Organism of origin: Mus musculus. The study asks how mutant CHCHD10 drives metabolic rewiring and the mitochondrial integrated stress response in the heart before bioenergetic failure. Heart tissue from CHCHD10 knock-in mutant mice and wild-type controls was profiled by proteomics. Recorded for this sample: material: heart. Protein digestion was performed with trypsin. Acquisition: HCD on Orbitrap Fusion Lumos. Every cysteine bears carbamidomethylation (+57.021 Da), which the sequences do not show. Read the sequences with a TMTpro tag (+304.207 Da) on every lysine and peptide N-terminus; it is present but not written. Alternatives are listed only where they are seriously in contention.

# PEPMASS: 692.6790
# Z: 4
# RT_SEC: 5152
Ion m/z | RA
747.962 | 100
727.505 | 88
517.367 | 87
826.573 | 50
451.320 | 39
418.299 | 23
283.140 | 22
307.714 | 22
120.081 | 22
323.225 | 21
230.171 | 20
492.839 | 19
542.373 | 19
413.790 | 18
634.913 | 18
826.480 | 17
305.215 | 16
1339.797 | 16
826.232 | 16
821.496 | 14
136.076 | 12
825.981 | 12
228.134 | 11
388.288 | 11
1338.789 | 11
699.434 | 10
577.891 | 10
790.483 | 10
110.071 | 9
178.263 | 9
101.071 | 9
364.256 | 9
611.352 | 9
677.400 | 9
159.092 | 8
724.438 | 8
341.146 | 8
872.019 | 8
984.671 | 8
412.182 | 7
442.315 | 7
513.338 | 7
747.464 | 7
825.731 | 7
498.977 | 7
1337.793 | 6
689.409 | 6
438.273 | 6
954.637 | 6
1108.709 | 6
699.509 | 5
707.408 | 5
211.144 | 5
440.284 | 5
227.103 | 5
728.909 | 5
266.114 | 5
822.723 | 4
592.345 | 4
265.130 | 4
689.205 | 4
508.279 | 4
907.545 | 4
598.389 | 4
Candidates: {"LVPLVQATFPENAVTKK": "99%"}
PTMs: only the fixed ones | Calculated monoisotopic mass: 2766.6829 Da | Intensity explained: 64% | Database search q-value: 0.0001 | Neutral mass: 2766.687 Da | Order not fixed by the main ion series: P3-L4
Fragment ions: y1 451.320 | y2 2+ 442.315 | y3 984.671 | y3 2+ 492.839 | y4 2+ 542.373 | y5 2+ 577.891 | y6 2+ 634.913 | y7 2+ 699.434 | y8 2+ 747.962 | y8 3+ 498.977 | y9 2+ 821.496 | y10 2+ 872.019 | y11 2+ 907.545 | b1 418.299 | b2 517.367 | b4 727.505 | b5 826.573 | b6 954.637 | b8-H2O 1108.709 | a4 699.509 | internal-PL 211.144 | internal-PE 227.103 | internal-VQ 228.134 | internal-PEN 341.146 | internal-PENA 412.182 | internal-PLVQ 438.273 | immonium Q 101.071 | immonium F 120.081 | cleaved tag 305.215